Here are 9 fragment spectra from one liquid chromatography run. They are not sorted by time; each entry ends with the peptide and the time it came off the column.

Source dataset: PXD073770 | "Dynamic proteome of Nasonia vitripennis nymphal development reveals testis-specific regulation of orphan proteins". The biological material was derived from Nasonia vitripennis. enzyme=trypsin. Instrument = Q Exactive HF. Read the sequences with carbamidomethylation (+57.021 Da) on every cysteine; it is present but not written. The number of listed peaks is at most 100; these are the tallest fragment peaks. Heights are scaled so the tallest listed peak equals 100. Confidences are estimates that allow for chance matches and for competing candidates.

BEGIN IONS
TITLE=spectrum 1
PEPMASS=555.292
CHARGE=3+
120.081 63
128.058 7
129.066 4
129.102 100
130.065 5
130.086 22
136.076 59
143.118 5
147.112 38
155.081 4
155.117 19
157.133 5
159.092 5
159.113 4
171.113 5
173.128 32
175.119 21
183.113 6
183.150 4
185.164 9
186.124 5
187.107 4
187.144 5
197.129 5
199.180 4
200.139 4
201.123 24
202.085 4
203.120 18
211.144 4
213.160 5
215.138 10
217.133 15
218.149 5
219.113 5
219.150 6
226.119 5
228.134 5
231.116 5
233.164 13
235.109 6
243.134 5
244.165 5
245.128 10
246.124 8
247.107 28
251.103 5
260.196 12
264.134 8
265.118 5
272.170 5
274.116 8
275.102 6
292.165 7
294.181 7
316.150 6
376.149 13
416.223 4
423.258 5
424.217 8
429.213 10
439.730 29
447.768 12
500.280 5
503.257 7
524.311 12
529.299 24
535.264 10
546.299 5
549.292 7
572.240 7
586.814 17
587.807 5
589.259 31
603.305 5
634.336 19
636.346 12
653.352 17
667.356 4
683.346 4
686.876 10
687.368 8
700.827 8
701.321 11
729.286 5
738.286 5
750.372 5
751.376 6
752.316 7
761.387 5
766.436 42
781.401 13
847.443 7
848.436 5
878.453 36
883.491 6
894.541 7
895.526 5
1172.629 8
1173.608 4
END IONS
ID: QYTVDYKLETYLK (0.99)
Labelled peaks: 147.112: y1; 260.196: y2; 423.258: y3; 524.311: y4; 653.352: y5; 766.436: y6; 894.541: y7; 447.768: y7^2; 529.299: y8^2; 1172.629: y9; 586.814: y9^2; 636.346: y10^2; 686.876: y11^2; 129.102: y1-H2O; 130.086: y1-NH3; 274.116: b2-H2O; 275.102: b2-NH3; 376.149: b3-NH3; 589.259: b5-H2O; 752.316: b6-H2O; 750.372: b12-H2O^2; 264.134: a2; 549.292: precursor-H2O^3; 316.150: int(TVD); 136.076: imm Y
Retention time: 61.3 min

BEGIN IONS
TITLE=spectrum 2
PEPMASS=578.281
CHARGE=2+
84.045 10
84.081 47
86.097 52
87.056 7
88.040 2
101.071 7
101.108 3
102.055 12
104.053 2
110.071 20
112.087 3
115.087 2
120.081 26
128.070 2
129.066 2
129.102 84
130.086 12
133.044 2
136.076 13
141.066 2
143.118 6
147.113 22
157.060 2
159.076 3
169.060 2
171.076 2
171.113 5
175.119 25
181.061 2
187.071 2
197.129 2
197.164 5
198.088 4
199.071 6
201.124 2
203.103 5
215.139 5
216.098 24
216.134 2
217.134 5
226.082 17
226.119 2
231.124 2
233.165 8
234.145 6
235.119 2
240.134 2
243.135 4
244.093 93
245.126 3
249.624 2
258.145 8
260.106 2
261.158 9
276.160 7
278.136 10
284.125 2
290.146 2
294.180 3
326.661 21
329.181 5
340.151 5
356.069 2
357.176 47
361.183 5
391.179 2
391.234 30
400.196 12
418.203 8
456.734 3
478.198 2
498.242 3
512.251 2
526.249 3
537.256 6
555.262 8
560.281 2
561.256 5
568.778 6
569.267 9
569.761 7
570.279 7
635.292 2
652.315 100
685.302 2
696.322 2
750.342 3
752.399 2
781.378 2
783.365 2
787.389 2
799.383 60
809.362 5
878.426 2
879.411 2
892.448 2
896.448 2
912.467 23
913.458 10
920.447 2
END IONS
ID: NEIFPHQDR (0.99)
Labelled peaks: 175.119: y1; 290.146: y2; 418.203: y3; 555.262: y4; 278.136: y4^2; 652.315: y5; 326.661: y5^2; 799.383: y6; 400.196: y6^2; 912.467: y7; 456.734: y7^2; 244.093: b2; 357.176: b3; 537.256: y4-H2O; 635.292: y5-NH3; 781.378: y6-H2O; 512.251: y8-H2O^2; 226.082: b2-H2O; 340.151: b3-NH3; 87.056: a1; 216.098: a2; 329.181: a3; 569.761: precursor-NH3^2; 215.139: int(EI-CO); 217.134: int(FP-CO); 233.165: int(IF-CO); 235.119: int(PH); 243.135: int(EI); 245.126: int(FP); 261.158: int(IF); 84.045: imm E-H2O; 86.097: imm L/I; 88.040: imm D; 101.071: imm Q; 102.055: imm E; 110.071: imm H; 112.087: imm R-NH3; 120.081: imm F
Retention time: 25.1 min

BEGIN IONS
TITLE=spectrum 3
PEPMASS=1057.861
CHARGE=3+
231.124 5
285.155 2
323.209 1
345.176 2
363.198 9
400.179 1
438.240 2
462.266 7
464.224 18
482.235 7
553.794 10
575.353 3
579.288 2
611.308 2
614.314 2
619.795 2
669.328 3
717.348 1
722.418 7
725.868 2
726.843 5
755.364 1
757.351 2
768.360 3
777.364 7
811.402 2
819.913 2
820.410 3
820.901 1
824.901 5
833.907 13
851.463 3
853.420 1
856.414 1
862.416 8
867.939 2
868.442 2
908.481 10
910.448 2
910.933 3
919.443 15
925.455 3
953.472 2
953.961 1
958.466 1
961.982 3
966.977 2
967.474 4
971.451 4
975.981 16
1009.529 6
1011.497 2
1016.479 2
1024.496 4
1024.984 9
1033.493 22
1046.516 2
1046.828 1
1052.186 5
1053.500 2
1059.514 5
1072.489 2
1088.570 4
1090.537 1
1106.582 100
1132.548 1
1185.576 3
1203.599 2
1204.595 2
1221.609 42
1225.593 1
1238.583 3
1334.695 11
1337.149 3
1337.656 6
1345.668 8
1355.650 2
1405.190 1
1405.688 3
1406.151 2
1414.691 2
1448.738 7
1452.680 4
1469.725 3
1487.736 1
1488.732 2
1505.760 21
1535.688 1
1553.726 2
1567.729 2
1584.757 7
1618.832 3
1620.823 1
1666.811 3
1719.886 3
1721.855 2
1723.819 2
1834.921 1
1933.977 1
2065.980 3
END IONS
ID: TDKHPPKDFGDVDTLGNLDPTGEFIVSTR (0.99)
Labelled peaks: 363.198: y3; 462.266: y4; 575.353: y5; 722.418: y6; 851.463: y7; 908.481: y8; 1009.529: y9; 1106.582: y10; 553.794: y10^2; 1221.609: y11; 611.308: y11^2; 1334.695: y12; 1448.738: y13; 1505.760: y14; 1618.832: y15; 1719.886: y16; 1834.921: y17; 1933.977: y18; 1345.668: y25^2; 345.176: b3; 482.235: b4; 579.288: b5; 1238.583: b11; 619.795: b11^2; 1337.656: b12; 669.328: b12^2; 1452.680: b13; 726.843: b13^2; 1553.726: b14; 777.364: b14^2; 1666.811: b15; 833.907: b15^2; 1723.819: b16; 862.416: b16^2; 919.443: b17^2; 975.981: b18^2; 2065.980: b19; 1033.493: b19^2; 1132.548: b21^2; 1355.650: b25^2; 1405.190: b26^2; 1088.570: y10-H2O; 1203.599: y11-H2O; 1487.736: y14-H2O; 1488.732: y14-NH3; 1337.149: y25-NH3^2; 1405.688: y26-NH3^2; 1469.725: y27-NH3^2; 464.224: b4-H2O; 768.360: b14-H2O^2; 824.901: b15-H2O^2; 853.420: b16-H2O^2; 910.933: b17-NH3^2; 966.977: b18-H2O^2; 967.474: b18-NH3^2; 1024.496: b19-H2O^2; 1024.984: b19-NH3^2; 1052.186: precursor-NH3^3; 285.155: int(LGN); 323.209: int(PPK); 1204.595: y11-H2O isotope
Retention time: 71.4 min

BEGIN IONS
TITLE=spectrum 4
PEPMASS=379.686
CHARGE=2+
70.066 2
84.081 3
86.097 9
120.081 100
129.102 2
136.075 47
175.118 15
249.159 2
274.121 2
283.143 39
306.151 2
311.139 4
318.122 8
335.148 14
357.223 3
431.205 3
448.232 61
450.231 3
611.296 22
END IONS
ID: [-17.0265]-QAAGLCR (0.95)
Labelled peaks: 175.118: y1; 335.148: y2; 448.232: y3; 311.139: b4; 318.122: y2-NH3; 431.205: y3-NH3; 86.097: imm L/I
Retention time: 34.8 min

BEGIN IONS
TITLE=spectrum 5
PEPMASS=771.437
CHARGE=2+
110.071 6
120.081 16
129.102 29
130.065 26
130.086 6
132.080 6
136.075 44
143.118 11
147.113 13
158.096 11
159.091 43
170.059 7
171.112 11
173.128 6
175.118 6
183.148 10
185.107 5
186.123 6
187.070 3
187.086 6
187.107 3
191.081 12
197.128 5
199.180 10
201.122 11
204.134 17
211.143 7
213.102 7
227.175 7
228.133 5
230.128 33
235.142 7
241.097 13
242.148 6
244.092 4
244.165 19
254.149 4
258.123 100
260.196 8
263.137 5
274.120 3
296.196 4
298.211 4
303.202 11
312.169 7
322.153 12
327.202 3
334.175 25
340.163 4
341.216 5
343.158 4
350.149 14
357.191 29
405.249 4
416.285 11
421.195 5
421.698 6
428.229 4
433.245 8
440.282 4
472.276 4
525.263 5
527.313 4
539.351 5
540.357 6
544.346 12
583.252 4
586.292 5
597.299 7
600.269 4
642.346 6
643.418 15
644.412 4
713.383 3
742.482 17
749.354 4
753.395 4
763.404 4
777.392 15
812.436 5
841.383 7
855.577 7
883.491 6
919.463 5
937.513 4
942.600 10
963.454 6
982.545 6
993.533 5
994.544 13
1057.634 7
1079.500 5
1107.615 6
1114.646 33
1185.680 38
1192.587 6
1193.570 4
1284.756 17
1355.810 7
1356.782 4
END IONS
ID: WAVAGDSIVVQLVGK (0.99)
Labelled peaks: 147.113: y1; 204.134: y2; 303.202: y3; 416.285: y4; 544.346: y5; 643.418: y6; 742.482: y7; 855.577: y8; 942.600: y9; 1057.634: y10; 1114.646: y11; 1185.680: y12; 1284.756: y13; 258.123: b2; 357.191: b3; 428.229: b4; 600.269: b6; 129.102: y1-H2O; 130.086: y1-NH3; 186.123: y2-H2O; 187.107: y2-NH3; 527.313: y5-NH3; 230.128: a2; 143.118: int(AV-CO); 171.112: int(AV); 173.128: int(SI-CO); 201.122: int(SI); 228.133: int(VQ); 242.148: int(QL); 244.092: int(AGD); 327.202: int(VVQ); 341.216: int(VQL); 343.158: int(VAGD); 159.091: imm W
Retention time: 82.5 min

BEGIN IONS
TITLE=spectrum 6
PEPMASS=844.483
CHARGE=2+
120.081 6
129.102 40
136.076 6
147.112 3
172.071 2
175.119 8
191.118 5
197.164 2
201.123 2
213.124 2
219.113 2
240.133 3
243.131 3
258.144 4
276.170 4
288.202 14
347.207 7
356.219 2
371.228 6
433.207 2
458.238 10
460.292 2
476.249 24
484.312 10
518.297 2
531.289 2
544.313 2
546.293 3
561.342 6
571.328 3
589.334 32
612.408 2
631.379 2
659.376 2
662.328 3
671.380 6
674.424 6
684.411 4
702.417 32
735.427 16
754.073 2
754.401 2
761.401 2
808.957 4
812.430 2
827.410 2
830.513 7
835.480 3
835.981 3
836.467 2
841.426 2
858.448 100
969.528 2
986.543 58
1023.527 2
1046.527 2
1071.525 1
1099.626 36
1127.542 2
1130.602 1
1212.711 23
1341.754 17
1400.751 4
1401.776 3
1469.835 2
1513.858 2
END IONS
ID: AFKELIKPVMNELR (0.99)
Labelled peaks: 175.119: y1; 288.202: y2; 531.289: y4; 662.328: y5; 761.401: y6; 858.448: y7; 986.543: y8; 1099.626: y9; 1212.711: y10; 1341.754: y11; 671.380: y11^2; 1469.835: y12; 735.427: y12^2; 808.957: y13^2; 219.113: b2; 347.207: b3; 476.249: b4; 589.334: b5; 702.417: b6; 830.513: b7; 1400.751: b12; 841.426: y7-NH3; 458.238: b4-H2O; 571.328: b5-H2O; 684.411: b6-H2O; 191.118: a2; 561.342: a5; 674.424: a6; 835.480: precursor-H2O^2; 240.133: int(KE-H2O); 243.131: int(EL); 258.144: int(KE); 276.170: int(FK); 356.219: int(ELI); 371.228: int(KEL); 484.312: int(KELI); 518.297: int(FKEL); 120.081: imm F; 835.981: precursor-H2O^2 isotope
Retention time: 59.9 min

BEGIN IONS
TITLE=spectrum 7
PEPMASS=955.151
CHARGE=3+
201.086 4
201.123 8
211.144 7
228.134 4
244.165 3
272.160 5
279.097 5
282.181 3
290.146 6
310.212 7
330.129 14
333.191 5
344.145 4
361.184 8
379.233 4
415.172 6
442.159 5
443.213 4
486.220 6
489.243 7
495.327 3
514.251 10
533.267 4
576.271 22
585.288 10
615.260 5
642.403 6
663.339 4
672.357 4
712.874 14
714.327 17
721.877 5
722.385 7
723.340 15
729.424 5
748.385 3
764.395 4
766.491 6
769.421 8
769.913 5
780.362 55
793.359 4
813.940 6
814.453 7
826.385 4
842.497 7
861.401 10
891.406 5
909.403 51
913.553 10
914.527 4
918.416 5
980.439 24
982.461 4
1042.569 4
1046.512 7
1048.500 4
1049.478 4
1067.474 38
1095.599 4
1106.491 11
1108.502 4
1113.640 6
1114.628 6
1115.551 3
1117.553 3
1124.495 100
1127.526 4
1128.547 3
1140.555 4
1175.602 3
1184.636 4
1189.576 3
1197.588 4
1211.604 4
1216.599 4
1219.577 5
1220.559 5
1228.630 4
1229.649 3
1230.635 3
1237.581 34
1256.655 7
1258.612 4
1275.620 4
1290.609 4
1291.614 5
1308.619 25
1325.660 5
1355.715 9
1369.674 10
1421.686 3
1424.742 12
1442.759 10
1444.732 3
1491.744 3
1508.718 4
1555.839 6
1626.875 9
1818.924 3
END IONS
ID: VDDLAAEFGKPIVSIAIGSAEGFSQADR (0.99)
Labelled peaks: 290.146: y2; 361.184: y3; 489.243: y4; 576.271: y5; 723.340: y6; 780.362: y7; 909.403: y8; 980.439: y9; 1067.474: y10; 1124.495: y11; 1237.581: y12; 1308.619: y13; 1421.686: y14; 1508.718: y15; 1175.602: y23^2; 330.129: b3; 443.213: b4; 514.251: b5; 585.288: b6; 714.327: b7; 861.401: b8; 918.416: b9; 1046.512: b10; 1256.655: b12; 1355.715: b13; 1442.759: b14; 721.877: b14^2; 1555.839: b15; 1626.875: b16; 813.940: b16^2; 891.406: y8-H2O; 1049.478: y10-H2O; 1106.491: y11-H2O; 1219.577: y12-H2O; 1220.559: y12-NH3; 1290.609: y13-H2O; 1424.742: b14-H2O; 712.874: b14-H2O^2; 769.421: b15-H2O^2; 769.913: b15-NH3^2; 201.086: int(AE); 201.123: int(SI); 211.144: int(PI); 272.160: int(SIA); 310.212: int(PIV); 333.191: int(FGK); 344.145: int(DDL); 722.385: b14^2 isotope; 1291.614: y13-H2O isotope
Retention time: 86.0 min

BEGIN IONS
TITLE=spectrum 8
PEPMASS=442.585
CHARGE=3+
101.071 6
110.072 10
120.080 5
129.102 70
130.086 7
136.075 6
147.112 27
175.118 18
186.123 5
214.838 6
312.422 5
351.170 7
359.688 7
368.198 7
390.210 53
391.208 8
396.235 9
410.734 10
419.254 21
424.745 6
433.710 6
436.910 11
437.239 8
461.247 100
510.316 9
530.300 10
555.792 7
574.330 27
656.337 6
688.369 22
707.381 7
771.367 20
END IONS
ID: RKPQQNLAGASR (0.99)
Labelled peaks: 175.118: y1; 390.210: y4; 461.247: y5; 574.330: y6; 688.369: y7; 510.316: b4; 368.198: b6-NH3^2; 424.745: b7-NH3^2; 436.910: precursor-NH3^3; 101.071: imm Q
Retention time: 8.2 min

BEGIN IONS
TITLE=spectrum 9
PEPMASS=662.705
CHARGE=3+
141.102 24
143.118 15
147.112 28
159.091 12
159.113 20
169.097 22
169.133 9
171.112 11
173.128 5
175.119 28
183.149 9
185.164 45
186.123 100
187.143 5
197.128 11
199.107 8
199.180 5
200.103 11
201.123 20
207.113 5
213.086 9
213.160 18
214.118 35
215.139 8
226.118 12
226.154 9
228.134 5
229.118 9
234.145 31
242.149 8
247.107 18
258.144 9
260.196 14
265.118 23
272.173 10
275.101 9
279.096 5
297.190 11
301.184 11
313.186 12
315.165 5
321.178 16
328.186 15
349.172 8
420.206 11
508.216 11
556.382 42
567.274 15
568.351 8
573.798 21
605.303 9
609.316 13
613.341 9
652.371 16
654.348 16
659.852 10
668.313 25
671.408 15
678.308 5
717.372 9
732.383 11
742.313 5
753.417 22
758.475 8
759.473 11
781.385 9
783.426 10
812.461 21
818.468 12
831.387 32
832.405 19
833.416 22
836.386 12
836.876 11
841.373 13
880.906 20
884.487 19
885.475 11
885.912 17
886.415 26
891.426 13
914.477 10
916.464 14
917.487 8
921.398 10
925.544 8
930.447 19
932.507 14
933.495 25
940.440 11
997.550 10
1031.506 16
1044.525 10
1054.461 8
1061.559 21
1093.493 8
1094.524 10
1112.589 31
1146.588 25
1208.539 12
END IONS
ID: GKQQLISGIENFDPAKLK (0.99)
Labelled peaks: 147.112: y1; 260.196: y2; 556.382: y5; 671.408: y6; 818.468: y7; 1061.559: y9; 659.852: y12^2; 186.123: b2; 812.461: b8; 925.544: b9; 1044.525: y9-NH3; 169.097: b2-NH3; 258.144: int(ISG); 297.190: int(PAK)
Another precursor seems to contribute: NVVGYDKDYVYTFADSK (3+), giving 214.118: b2; 234.145: y2; 313.186: b3; 349.172: y3; 420.206: y4; 567.274: y5; 831.387: y7; 930.447: y8; 1208.539: y10
Retention time: 61.2 min